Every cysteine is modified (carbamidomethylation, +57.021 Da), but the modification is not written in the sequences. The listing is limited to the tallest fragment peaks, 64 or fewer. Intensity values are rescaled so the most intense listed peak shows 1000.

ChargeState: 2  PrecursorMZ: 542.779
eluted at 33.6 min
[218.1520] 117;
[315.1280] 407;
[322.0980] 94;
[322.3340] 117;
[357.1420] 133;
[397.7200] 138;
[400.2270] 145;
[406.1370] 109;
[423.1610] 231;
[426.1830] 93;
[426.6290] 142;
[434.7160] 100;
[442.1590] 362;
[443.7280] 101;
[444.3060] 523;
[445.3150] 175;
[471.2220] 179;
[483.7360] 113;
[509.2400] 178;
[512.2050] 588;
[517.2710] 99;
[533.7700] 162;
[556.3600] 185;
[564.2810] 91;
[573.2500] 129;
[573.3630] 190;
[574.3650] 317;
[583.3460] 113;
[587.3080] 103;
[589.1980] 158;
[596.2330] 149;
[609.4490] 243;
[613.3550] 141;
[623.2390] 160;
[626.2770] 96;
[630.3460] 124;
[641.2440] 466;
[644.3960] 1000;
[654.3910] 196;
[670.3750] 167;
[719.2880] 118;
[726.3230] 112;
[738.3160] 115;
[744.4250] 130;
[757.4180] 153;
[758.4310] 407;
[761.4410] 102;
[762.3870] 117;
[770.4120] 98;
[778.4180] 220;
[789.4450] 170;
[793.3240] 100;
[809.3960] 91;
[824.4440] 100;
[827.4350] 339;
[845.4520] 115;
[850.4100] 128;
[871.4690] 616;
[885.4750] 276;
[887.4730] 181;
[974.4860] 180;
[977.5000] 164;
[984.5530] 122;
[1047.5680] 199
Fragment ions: 218.1520 (y2), 573.3630 (y5), 644.3960 (y6), 758.4310 (y7), 845.4520 (y8), 512.2050 (b6), 641.2440 (b7), 885.4750 (y9-NH3), 423.1610 (b5-H2O), 623.2390 (b7-H2O), 850.4100 (b9-NH3), 533.7700 (parent-H2O++), 315.1280 (int NAE)
First choice: [Gln->pyro-Glu]-QAGSNAEIIAK [95%]
PTMs: cyclisation to pyroglutamate on the N-terminus; Elemental formula: C46H77N13O17; Calculated monoisotopic mass: 1083.5560 Da; Measured neutral mass: 1083.543 Da; Stretches of unproven order: Q1-G3, A10-K11

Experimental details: Proteolysis was carried out with trypsin. For these measurements the instrument was timsTOF Pro.